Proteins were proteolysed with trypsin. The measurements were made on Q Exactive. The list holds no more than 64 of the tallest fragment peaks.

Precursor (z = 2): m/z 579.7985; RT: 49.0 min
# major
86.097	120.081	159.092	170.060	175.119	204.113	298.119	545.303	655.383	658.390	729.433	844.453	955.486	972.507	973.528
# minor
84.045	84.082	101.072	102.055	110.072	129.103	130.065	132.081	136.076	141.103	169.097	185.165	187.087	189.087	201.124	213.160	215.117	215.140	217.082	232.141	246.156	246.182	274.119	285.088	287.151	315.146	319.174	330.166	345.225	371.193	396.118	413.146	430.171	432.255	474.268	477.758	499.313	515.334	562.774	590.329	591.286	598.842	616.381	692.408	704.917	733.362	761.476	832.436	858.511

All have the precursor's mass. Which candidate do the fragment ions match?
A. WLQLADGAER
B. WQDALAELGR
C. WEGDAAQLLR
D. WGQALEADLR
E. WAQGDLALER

B fits best.

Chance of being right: 0.99
Explained peaks: 159.092 is W immonium, 844.453 is y8, 86.097 is L/I immonium, 955.486 is y9-NH3, 729.433 is y7, 545.303 is y5, 298.119 is b2-NH3, 175.119 is y1, 658.390 is y6, 972.507 is y9, 345.225 is y3, 315.146 is b2, 474.268 is y4, 215.117 is y2-NH3, 232.141 is y2, 413.146 is b3-NH3, 477.758 is y9-H2O++, 430.171 is b3, 84.045 is E-H2O immonium, 287.151 is a2, 371.193 is internal DALA, 102.055 is E immonium, 101.072 is Q immonium